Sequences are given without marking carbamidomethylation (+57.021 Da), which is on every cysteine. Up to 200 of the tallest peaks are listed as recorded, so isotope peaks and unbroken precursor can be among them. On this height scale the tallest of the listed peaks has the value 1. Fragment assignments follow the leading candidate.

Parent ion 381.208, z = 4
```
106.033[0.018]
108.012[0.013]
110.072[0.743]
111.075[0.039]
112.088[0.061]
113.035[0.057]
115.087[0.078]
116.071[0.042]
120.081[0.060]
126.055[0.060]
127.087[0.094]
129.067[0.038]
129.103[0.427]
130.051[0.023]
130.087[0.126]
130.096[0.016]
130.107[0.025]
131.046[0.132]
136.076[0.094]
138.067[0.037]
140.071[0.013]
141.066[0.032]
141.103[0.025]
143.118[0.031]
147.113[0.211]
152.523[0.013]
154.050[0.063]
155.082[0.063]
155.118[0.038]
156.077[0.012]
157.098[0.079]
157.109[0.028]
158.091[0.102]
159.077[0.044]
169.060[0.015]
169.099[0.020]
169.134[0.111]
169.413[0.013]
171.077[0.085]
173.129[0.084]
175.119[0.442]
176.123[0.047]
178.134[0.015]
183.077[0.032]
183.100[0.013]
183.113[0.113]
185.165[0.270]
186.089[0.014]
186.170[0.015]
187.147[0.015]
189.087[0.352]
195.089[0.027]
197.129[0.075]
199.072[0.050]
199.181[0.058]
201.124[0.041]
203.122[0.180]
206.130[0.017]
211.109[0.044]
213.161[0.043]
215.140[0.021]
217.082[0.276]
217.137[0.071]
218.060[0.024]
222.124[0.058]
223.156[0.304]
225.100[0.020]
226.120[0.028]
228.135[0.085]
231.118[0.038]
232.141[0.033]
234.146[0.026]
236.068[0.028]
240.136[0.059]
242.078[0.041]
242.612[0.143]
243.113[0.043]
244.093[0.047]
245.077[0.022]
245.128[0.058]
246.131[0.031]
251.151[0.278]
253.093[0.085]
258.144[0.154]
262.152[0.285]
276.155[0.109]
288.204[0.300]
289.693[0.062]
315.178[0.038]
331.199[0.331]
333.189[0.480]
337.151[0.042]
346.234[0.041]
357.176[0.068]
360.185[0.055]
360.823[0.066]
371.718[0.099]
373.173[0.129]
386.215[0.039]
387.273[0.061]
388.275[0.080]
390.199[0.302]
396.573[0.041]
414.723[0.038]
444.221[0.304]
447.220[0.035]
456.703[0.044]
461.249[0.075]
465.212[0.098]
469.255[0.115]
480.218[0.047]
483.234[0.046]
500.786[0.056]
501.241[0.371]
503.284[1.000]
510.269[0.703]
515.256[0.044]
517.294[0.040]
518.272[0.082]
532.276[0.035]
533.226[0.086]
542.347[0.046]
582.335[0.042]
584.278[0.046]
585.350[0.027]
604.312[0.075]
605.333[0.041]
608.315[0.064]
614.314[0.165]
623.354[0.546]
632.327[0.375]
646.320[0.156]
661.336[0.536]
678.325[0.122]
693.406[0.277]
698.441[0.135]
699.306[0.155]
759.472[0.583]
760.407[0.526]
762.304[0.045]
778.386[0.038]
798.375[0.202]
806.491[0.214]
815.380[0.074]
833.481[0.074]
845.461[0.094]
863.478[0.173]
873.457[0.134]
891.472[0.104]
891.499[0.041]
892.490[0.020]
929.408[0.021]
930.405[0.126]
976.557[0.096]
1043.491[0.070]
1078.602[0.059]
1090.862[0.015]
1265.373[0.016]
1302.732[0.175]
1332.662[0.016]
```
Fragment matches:
* 175.119 = y1 +R
* 262.152 = y2 +S
* 333.189 = y3 +A
* 461.249 = y4 +Q
* 518.272 = y5 +G
* 228.135 = b2 +LN
* 480.218 = b4 +DH
* 608.315 = b5 +K
* 891.472 = b8 +PVS
* 157.109 = y1-H2O
* 158.091 = y1-NH3
* 245.128 = y2-NH3
* 315.178 = y3-H2O
* 444.221 = y4-NH3
* 222.124 = y4-H2O²⁺
* 501.241 = y5-NH3
* 211.109 = b2-NH3
* 873.457 = b8-H2O
* 863.478 = a8
* 240.136 = SIG-H2O internal
* 258.144 = SIG internal
* 110.072 = Imm-H
* 112.088 = Imm-R-NH3
* 111.075 = Imm-H M+1
* 176.123 = y1 M+1
Suggested sequence: LNDHKPVSIGQASR (99%)
Modifications: none
Theoretical neutral mass: 1520.8059 Da
Intensity explained: 22%
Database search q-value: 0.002
Measured neutral mass: 1520.803 Da
Stretches of unproven order: L1-N2, D3-H4, P6-S8

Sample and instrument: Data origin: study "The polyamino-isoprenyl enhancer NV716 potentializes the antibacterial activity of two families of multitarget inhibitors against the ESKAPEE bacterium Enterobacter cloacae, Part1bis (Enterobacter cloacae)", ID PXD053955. organism=Enterobacter cloacae. Sample conditions: strain: ATCC 23355; material: cell lysate; extract: streptavidin enrichment of click-labelled proteins. Proteins were proteolysed with trypsin. Instrument used: Q Exactive Plus. Peaks come from MaxQuant's processed lists, in which most multiply charged fragments are given as 1+.